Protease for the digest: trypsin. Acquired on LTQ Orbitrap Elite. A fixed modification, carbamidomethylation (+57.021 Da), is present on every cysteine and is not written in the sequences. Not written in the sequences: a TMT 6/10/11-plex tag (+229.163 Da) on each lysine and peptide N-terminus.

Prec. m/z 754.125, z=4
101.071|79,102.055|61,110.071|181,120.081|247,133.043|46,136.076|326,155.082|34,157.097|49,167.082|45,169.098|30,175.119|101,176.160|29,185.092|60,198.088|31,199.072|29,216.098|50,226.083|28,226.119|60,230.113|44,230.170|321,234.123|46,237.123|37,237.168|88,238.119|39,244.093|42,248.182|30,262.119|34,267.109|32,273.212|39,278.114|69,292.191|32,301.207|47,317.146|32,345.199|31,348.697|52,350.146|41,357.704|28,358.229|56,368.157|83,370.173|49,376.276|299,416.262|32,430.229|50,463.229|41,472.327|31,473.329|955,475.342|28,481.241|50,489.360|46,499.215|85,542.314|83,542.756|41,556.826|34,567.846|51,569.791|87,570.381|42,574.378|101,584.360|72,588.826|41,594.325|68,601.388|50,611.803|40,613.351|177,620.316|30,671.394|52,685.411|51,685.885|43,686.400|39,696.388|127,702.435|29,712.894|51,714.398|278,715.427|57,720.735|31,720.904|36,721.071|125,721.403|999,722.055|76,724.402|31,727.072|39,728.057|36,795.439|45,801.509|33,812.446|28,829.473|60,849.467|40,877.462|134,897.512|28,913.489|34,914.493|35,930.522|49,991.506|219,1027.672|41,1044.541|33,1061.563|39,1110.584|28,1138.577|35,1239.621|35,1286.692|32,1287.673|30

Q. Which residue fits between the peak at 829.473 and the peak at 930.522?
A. It works out to 101.049, which fits threonine (T) (residue mass 101.048).

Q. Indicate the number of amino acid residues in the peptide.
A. Its length is 24 residues.

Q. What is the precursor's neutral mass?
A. In daltons, 3012.471, from (m/z − 1.00728) × 4.

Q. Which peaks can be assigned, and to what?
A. 101.071: immonium Q; 102.055: immonium E; 120.081: immonium F; 136.076: immonium Y; 155.082: int. GP; 157.097: int. PS-CO; 167.082: int. PS-H2O; 185.092: int. PS; 198.088: int. QS-H2O; 216.098: int. QS; 226.083: int. NE-H2O; 226.119: int. QP; 230.113: int. TQ; 230.170: cleaved tag; 234.123: int. NF-CO; 237.168: y(2)++; 244.093: int. NE; 262.119: int. NF; 273.212: a(1); 278.114: int. YN; 301.207: b(1); 317.146: int. TQS; 358.229: b(2); 370.173: int. PSAN; 376.276: y(1); 473.329: y(2); 499.215: int. PSANE; 542.314: b(4); 584.360: y(3)-NH3; 601.388: y(3); 613.351: b(5); 686.400: a(6); 696.388: b(6)-H2O; 714.398: b(6); 715.427: y(4); 812.446: y(5)-NH3; 829.473: y(5); 849.467: a(7); 877.462: b(7); 913.489: y(6)-NH3; 914.493: y(6)-NH3 isotope; 930.522: y(6); 991.506: b(8); 1044.541: y(7)-NH3; 1061.563: y(7); 1110.584: a(9); 1138.577: b(9); 1239.621: b(10)

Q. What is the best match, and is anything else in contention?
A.
- AGPSATYNFTQSPSANEMTNNQPK, 99%

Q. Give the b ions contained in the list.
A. b1, b2, b4, b5, b6, b7, b8, b9 and b10.